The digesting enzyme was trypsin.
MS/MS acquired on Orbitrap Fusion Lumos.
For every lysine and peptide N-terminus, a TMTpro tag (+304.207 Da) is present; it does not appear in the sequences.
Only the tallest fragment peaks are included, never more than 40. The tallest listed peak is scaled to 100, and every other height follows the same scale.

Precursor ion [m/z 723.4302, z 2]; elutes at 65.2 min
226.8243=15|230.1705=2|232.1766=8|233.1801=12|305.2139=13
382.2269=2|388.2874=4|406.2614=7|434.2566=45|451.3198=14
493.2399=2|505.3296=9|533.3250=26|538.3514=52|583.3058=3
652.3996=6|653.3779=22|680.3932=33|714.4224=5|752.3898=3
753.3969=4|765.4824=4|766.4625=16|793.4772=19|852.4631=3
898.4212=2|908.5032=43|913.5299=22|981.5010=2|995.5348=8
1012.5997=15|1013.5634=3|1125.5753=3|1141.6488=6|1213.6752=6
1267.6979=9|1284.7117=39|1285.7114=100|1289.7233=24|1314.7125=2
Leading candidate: EVFLDSK (near certain)
Monoisotopic mass: 1444.8423 Da | Mass error: +2.5 ppm | Matched intensity: 58%
Peak annotations: 451.32 y1+, 538.35 y2+, 653.38 y3+, 766.46 y4+, 913.53 y5+, 1012.60 y6+, 434.26 b1+, 533.33 b2+, 680.39 b3+, 793.48 b4+, 908.50 b5+, 995.53 b6+, 406.26 a1+, 505.33 a2+, 652.40 a3+, 765.48 a4+, 714.42 precursor-H2O++, 305.21 whole tag